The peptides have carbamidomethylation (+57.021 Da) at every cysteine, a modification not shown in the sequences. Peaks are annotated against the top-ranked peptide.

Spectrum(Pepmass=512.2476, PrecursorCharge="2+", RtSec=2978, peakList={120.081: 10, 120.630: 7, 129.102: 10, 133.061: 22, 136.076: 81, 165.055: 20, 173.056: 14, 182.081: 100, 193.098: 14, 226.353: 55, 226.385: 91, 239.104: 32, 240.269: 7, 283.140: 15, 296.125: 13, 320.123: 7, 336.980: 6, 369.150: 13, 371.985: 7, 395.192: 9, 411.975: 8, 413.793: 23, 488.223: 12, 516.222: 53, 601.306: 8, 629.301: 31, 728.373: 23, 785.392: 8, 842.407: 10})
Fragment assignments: 182.08 (y1), 239.10 (y2), 488.22 (b4), 601.31 (b5), 785.39 (b7), 842.41 (b8), 136.08 (immonium Y)
Hits:
1. VCLDLSPGY 95%
Calculated mass: 1022.4743 Da; Error: +6.2 ppm; Cleavages seen: 4 of 8; Source protein: Alpha-2-macroglobulin-like protein 1 (A2ML1, A8K2U0); Residues: 39-47; Observed mass: 1022.481 Da; Cleavage: one end was not made by the enzyme; Residues the ladder does not order: V1-D4, S6-P7

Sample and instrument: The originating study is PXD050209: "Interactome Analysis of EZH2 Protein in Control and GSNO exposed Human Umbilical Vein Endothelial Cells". Taxon: Homo sapiens. Experimental condition: strain: HUVEC; material: endothelial cell lysate; extract: EZH2 immunoprecipitate. Proteins were subjected to digestion with trypsin. The mass spectrometer used was Orbitrap Exploris 240, with HCD as the fragmentation method.